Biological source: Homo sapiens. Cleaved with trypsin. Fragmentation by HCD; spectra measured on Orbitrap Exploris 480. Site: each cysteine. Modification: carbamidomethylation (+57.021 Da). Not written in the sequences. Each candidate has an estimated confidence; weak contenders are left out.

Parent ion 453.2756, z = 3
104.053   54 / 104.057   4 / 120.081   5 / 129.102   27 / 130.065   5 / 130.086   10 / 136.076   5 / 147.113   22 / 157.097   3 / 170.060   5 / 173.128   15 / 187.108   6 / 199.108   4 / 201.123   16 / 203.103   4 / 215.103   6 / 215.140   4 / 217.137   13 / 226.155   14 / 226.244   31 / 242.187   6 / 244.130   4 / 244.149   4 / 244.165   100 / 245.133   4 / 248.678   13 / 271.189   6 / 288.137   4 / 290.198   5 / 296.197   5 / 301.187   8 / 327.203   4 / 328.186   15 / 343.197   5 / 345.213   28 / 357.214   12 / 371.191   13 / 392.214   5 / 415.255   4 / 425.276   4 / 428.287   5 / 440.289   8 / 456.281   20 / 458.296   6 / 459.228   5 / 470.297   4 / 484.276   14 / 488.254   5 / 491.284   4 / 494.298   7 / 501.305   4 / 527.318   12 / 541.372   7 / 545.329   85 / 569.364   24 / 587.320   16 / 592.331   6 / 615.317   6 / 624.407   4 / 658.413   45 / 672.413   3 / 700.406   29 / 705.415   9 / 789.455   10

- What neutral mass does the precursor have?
  1356.805 Da [(m/z − 1.00728) × 3].

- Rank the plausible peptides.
  IKDVLMISLTPK (99%)

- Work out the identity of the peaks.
  104.053: imm. M, 129.102: y1-H2O, 130.086: y1-NH3, 147.113: y1, 173.128: int. IS-CO, 187.108: int. DV-CO, 199.108: int. TP, 201.123: int. IS, 215.103: int. DV, 215.140: int. LT, 217.137: int. LM-CO, 226.155: y2-H2O, 242.187: b2, 244.130: int. KD, 244.165: y2, 245.133: int. LM, 327.203: y3-H2O, 328.186: y3-NH3, 343.197: int. KDV, 345.213: y3, 357.214: b3, 415.255: int. ISLT, 428.287: a4, 440.289: y4-H2O, 456.281: b4, 458.296: y4, 459.228: int. DVLM, 501.305: y9(2+), 527.318: y5-H2O, 541.372: a5, 545.329: y5, 569.364: b5, 658.413: y6, 672.413: a6, 700.406: b6, 789.455: y7

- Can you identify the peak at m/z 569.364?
  Assignment for m/z 569.364: b5, i.e. the first 5 residues (IKDVL), charge 1+.

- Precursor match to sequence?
  With a calculated m/z of 453.2756, the error comes to -0.1 ppm.